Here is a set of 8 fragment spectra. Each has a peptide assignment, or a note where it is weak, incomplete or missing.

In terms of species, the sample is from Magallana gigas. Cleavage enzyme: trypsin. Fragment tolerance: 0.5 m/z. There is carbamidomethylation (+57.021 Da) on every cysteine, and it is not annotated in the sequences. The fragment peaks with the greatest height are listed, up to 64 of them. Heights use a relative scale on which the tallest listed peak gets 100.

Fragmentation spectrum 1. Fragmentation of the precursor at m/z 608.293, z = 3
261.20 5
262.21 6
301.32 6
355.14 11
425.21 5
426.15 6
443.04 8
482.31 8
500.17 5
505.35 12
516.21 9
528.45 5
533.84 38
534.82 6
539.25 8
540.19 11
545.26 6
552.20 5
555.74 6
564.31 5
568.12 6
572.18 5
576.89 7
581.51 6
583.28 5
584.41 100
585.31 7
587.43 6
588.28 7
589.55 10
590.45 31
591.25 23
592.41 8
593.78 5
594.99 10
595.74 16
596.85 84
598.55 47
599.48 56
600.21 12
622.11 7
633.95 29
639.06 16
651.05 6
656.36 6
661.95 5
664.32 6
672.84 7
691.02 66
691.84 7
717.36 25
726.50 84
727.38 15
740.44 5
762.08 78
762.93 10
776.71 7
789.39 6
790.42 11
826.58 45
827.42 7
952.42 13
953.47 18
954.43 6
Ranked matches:
#1 GNEAANVTGPEGAHVQGSK | fairly confident, 90%
Labelled peaks:
505.35,y10^2
533.84,y11^2
584.41,y12^2
633.95,y13^2
691.02,y14^2
762.08,y16^2
826.58,y17^2
589.55,y18^3
443.04,b5
656.36,b7
717.36,y15-H2O^2
355.14,b4-NH3
425.21,b5-H2O
426.15,b5-NH3
539.25,b6-H2O
540.19,b6-NH3 or b12-H2O^2
726.50,y7 or y15^2

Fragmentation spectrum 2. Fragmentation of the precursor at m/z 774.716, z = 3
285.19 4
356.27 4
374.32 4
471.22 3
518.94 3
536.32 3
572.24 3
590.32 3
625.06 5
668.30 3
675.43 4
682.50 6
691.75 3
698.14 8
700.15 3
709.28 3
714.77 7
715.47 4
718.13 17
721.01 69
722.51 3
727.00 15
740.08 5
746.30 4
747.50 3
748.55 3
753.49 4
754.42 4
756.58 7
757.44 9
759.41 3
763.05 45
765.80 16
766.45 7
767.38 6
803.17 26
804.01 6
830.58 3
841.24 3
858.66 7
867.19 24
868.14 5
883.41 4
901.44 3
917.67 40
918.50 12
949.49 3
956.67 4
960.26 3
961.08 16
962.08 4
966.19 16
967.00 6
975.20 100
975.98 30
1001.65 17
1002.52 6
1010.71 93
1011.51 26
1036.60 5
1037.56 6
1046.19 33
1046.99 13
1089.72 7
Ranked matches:
#1 SGSAADTQAVADIVSYHLNFQK | confident, 99%
Labelled peaks:
536.32,y4
949.49,y7
1036.60,y8
682.50,y11^2
803.17,y14^2
867.19,y15^2
917.67,y16^2
975.20,y17^2
1010.71,y18^2
1046.19,y19^2
1089.72,y20^2
727.00,y20^3
374.32,b5
590.32,b7
966.19,y17-H2O^2
1001.65,y18-H2O^2
285.19,b4-H2O
572.24,b7-H2O
718.13,y12^2 or b8

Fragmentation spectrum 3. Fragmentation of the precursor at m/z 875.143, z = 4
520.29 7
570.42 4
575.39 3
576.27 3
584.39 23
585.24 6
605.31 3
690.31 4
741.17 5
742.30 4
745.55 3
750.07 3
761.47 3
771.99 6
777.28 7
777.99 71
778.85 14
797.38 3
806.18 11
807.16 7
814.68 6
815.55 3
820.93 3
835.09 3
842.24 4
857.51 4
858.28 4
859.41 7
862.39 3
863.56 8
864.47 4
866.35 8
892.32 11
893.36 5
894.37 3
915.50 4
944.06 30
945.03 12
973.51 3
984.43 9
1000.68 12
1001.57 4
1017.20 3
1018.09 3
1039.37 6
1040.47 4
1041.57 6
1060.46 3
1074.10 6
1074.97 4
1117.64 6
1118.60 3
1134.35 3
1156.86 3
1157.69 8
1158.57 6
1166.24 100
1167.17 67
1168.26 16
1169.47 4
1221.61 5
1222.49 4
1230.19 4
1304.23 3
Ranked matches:
#1 FRCPEAMFQPSFLGM[Oxidation]ESSGIHETSYNSIMK | leaning, 80%
#2 FRCPEAMFQPSFLGMESSGIHETSYNSIM[Oxidation]K | doubtful, 5%
These differ only in where the modification sits.
Labelled peaks, taking the likeliest candidate:
944.06,y17^2
1000.68,y18^2
1166.24,y21^2
777.99,y21^3
1230.19,y22^2
892.32,b7
1039.37,b8
584.39,b9^2
806.18,b13^2
863.56,y23-H2O^3
893.36,b7+i
1040.47,b8+i

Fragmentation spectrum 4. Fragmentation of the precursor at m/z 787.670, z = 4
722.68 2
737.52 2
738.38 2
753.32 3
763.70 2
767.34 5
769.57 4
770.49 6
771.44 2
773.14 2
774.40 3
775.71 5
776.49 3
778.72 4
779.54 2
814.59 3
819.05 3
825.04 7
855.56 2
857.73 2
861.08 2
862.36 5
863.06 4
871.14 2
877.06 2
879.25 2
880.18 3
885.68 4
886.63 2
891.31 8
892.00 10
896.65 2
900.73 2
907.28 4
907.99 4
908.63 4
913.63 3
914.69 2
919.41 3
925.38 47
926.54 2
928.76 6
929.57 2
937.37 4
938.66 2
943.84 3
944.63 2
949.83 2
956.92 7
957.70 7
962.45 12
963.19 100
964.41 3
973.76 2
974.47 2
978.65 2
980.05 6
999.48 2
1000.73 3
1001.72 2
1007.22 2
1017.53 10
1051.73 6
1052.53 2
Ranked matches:
#1 VYITSLETLDNGKPYHVAFNADLNLVIK | leaning, 80%
#2 another sequence or form | doubtful, 20%
Labelled peaks:
814.59,y7
962.45,y26^3

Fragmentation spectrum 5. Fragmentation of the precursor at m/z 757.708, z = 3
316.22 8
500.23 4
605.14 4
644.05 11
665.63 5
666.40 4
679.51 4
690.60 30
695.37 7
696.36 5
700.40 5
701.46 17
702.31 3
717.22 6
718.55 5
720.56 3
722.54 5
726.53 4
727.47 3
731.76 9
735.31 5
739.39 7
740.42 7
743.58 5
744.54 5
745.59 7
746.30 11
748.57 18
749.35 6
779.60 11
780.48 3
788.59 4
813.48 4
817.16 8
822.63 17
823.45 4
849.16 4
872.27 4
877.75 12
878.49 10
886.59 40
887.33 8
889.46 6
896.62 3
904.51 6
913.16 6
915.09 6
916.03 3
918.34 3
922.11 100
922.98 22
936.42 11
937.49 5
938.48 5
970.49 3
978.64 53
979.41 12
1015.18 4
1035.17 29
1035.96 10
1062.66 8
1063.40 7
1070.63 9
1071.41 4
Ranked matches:
#1 MALLAQELDGTCTGEHGIGLGK | fairly confident, 90%
Labelled peaks:
644.05,y13^2
701.46,y14^2
822.63,y16^2
886.59,y17^2
922.11,y18^2
978.64,y19^2
1035.17,y20^2
690.60,y20^3
1070.63,y21^2
316.22,b3
500.23,b5
731.76,b14^2
739.39,b7-H2O

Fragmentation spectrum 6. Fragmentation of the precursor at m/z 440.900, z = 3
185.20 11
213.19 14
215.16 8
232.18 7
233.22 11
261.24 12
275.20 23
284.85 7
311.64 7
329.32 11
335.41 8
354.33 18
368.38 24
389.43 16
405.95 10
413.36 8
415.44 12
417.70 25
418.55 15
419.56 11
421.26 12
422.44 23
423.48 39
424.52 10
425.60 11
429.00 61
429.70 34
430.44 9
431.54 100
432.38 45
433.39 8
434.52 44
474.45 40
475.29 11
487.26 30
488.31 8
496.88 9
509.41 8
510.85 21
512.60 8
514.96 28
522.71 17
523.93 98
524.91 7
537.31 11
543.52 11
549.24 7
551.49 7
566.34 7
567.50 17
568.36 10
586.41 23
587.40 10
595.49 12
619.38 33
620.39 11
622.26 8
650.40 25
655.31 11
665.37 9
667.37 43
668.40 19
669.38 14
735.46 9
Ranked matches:
#1 NCPHIIVGTPGR | confident, 99%
Labelled peaks:
232.18,y2
329.32,y3
430.44,y4
487.26,y5
586.41,y6
523.93,y10^2
275.20,b2
509.41,b4
622.26,b5
735.46,b6
368.38,b6^2
417.70,b7^2
496.88,b9^2
215.16,y2-NH3
284.85,y6-H2O^2
488.31,y5+i
587.40,y6+i

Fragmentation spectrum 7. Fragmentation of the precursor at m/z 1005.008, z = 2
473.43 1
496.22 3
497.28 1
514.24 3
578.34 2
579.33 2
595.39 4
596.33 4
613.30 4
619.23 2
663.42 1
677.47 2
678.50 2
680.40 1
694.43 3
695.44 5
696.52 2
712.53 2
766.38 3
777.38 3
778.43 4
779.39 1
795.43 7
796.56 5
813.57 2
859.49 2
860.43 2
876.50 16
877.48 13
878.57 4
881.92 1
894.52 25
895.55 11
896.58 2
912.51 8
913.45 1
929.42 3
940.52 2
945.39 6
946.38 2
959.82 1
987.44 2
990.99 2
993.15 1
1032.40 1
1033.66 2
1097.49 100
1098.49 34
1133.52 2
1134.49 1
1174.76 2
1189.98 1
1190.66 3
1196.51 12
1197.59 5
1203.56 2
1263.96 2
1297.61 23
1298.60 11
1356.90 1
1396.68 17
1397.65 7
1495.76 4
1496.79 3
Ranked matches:
#1 TINNAVVTVPAYFNDSQR | fairly confident, 90%
Labelled peaks:
619.23,y5
766.38,y6
929.42,y7
1097.49,y9
1196.51,y10
1297.61,y11
1396.68,y12
1495.76,y13
514.24,b5
613.30,b6
712.53,b7
813.57,b8
912.51,b9
496.22,b5-H2O
595.39,b6-H2O
596.33,b6-NH3
694.43,b7-H2O
695.44,b7-NH3
795.43,b8-H2O
894.52,b9-H2O
696.52,b7-NH3+i
895.55,b9-H2O+i
913.45,b9+i
1098.49,y9+i
1197.59,y10+i
1298.60,y11+i
1397.65,y12+i
1496.79,y13+i

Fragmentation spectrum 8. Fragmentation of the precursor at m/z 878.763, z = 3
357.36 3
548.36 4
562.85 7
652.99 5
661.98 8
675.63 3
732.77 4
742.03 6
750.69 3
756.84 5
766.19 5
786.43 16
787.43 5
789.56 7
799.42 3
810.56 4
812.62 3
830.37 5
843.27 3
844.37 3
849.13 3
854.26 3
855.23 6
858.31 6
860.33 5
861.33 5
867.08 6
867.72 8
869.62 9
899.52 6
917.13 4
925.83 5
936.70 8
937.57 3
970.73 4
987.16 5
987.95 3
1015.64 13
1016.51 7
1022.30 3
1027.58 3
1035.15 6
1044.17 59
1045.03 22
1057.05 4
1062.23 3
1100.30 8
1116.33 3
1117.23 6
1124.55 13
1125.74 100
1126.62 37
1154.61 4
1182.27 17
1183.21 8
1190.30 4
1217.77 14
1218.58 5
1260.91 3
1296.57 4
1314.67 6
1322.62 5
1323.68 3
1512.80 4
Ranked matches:
#1 LSAIYGGTYMLDRPDATVVYEDGK | confident, 99%
Labelled peaks:
675.63,y12^2
732.77,y13^2
789.56,y14^2
936.70,y16^2
987.16,y17^2
1015.64,y18^2
1044.17,y19^2
1125.74,y20^2
1182.27,y21^2
1217.77,y22^2
548.36,b5